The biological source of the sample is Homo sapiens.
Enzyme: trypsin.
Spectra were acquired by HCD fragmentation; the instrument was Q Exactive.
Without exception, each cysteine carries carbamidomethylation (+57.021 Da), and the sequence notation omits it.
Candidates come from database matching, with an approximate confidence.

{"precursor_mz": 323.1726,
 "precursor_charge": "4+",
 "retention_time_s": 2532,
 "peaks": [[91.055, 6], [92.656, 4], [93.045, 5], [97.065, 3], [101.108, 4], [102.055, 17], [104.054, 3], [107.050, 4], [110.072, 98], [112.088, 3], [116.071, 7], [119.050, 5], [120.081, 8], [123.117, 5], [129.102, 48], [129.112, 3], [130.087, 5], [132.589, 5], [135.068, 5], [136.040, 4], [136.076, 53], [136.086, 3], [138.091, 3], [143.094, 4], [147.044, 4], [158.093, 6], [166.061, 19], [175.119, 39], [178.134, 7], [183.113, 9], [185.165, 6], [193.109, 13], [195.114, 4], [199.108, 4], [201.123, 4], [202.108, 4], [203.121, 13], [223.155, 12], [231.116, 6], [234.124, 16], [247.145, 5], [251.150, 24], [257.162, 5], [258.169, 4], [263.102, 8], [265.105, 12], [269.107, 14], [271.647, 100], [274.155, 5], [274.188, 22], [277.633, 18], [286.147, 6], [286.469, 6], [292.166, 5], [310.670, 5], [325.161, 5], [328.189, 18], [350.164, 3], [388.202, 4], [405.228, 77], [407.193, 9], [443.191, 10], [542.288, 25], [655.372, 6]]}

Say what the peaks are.
  101.108 a1
  102.055 imm. E
  104.054 imm. M
  110.072 imm. H
  112.088 imm. R-17
  136.076 imm. Y
  158.093 y1-17
  175.119 y1
  203.121 y3(2+)
  223.155 internal LH-28
  231.116 internal MV
  251.150 internal LH
  257.162 y2-17
  269.107 internal HM
  271.647 y4(2+)
  274.155 b2-18
  274.188 y2
  292.166 b2
  328.189 y5(2+)
  388.202 y3-17
  405.228 y3
  407.193 b3
  542.288 y4
  655.372 y5

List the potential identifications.
KYDEVLHMVR (confidence 99%)